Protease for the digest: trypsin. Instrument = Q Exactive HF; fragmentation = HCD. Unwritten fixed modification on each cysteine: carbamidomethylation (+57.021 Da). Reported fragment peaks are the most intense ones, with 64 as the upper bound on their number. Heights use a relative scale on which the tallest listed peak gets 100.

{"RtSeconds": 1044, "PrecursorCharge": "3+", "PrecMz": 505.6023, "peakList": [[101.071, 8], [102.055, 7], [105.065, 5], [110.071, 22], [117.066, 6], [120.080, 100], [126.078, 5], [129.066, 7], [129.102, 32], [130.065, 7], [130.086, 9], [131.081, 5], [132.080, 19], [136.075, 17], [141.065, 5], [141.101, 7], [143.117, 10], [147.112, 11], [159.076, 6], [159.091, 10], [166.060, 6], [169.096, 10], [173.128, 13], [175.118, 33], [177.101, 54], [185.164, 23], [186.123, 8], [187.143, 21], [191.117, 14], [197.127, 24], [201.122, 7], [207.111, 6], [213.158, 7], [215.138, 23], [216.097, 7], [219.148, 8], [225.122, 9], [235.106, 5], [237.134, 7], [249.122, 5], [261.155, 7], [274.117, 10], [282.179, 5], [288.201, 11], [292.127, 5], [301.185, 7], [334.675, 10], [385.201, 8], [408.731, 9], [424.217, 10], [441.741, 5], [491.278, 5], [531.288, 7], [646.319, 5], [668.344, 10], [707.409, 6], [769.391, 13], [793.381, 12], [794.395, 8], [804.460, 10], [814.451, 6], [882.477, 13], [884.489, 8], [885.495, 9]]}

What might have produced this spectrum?
1) ELGSFVLTHENIR | 0.99

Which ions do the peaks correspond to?
102.055 a1 | 110.071 imm(H) | 120.080 imm(F) | 175.118 y1 | 215.138 a2 | 225.122 b2-H2O | 274.117 internal GSF-H2O | 288.201 y2 | 292.127 internal GSF | 334.675 y5^2 | 385.201 y6^2 | 441.741 y7^2 | 491.278 y8^2 | 531.288 y4 | 668.344 y5 | 769.391 y6 | 882.477 y7

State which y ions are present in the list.
y1, y2, y4, y5, y6, y7 and y8.